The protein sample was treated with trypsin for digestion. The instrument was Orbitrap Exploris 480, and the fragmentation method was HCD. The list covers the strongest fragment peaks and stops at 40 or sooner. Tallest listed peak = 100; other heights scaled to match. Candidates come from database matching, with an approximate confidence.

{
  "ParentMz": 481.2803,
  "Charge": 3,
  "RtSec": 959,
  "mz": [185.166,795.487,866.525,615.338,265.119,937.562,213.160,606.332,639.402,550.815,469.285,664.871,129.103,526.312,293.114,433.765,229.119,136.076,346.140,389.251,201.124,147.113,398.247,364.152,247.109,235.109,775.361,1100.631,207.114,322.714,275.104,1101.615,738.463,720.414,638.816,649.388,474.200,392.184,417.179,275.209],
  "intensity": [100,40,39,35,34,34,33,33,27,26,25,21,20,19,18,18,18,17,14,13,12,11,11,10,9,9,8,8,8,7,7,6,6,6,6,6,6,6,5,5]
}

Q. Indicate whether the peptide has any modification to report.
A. No, none to report.

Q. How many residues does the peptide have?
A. 13 residues in total.

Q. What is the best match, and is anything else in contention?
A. IVEYAAGVLHNKK
Posterior probability: 99%
Competing matches: none

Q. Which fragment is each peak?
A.
| m/z | ion |
|---|---|
| 129.103 | y1-H2O |
| 136.076 | imm. Y |
| 147.113 | y1 |
| 185.166 | a2 |
| 201.124 | int. VE-CO |
| 207.114 | int. YA-CO |
| 213.160 | b2 |
| 229.119 | int. VE |
| 235.109 | int. YA |
| 265.119 | int. EY-CO |
| 275.104 | int. EY-H2O |
| 275.209 | y2 |
| 293.114 | int. EY |
| 346.140 | int. EYA-H2O |
| 364.152 | int. EYA |
| 389.251 | y3 |
| 392.184 | int. VEY |
| 398.247 | y7^2 |
| 433.765 | y8^2 |
| 469.285 | y9^2 |
| 526.312 | y4 |
| 550.815 | y10^2 |
| 606.332 | y11-H2O^2 |
| 615.338 | y11^2 |
| 639.402 | y5 |
| 664.871 | y12^2 |
| 738.463 | y6 |
| 795.487 | y7 |
| 866.525 | y8 |
| 937.562 | y9 |
| 1100.631 | y10 |

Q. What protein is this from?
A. Ferredoxin (SAMN02745219_02238, A0A1M6I7X9, Desulfofundulus thermosubterraneus), residues 256 to 268.